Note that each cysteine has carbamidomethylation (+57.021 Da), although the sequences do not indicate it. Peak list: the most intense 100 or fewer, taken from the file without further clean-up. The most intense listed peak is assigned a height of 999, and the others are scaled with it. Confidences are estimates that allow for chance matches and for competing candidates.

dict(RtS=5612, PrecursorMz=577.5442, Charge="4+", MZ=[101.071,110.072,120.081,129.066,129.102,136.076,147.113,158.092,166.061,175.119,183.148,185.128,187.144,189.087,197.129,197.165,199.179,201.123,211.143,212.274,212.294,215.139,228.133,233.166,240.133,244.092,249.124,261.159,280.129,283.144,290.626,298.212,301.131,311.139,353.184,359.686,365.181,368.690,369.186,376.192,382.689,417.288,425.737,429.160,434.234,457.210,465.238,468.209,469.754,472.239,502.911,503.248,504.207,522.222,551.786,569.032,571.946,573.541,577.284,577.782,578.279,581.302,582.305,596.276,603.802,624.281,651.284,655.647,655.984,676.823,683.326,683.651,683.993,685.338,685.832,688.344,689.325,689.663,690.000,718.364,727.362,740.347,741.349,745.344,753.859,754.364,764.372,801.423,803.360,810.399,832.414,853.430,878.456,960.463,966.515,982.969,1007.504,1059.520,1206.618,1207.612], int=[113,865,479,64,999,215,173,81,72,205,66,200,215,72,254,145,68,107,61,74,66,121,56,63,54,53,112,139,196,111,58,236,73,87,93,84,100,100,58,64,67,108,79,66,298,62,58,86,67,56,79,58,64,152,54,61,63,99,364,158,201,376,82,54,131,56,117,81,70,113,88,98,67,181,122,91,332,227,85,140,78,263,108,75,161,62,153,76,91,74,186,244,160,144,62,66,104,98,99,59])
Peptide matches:
  KITSEELHYFVQNHFTSAR: very high
Modifications: none; Elemental formula: C104H155N29O31; Error: +1.4 ppm; Bonds covered: 13 of 18; Organism: Mus musculus; Measured neutral mass: 2306.148 Da; Order not fixed by the main ion series: K1-I2, S4-E6, T16-A18
Interpreted peaks: immonium H 110.072; immonium F 120.081; y5 581.302; y17+++ 689.325; y4 434.234; y17+++ iso1 689.663; immonium Y 136.076; y1 175.119; y7 832.414; y11++ 685.338; y12++ 753.859; y8 960.463; y6 718.364; y10++ 603.802; y11-NH3++ 676.823; immonium Q 101.071; y10 1206.618; y9 1059.520; b6 688.344; y17+++ iso2 690.000; y6++ 359.686; y5 iso1 582.305; y1-NH3 158.092; y16+++ 655.647; y12+++ 502.911; b7 801.423; y12-NH3++ 745.344; y13++ 810.399; y16+++ iso1 655.984; b8++ 469.754; y16++ 982.969; y12++ iso1 754.364; y10 iso1 1207.612; y12+++ iso1 503.248

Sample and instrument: Material from Mus musculus was analysed. The sample: genotype: wild type; material: heart; extract: integral membrane fraction (carbonate-extracted); time: adult. Protein digestion was performed with trypsin.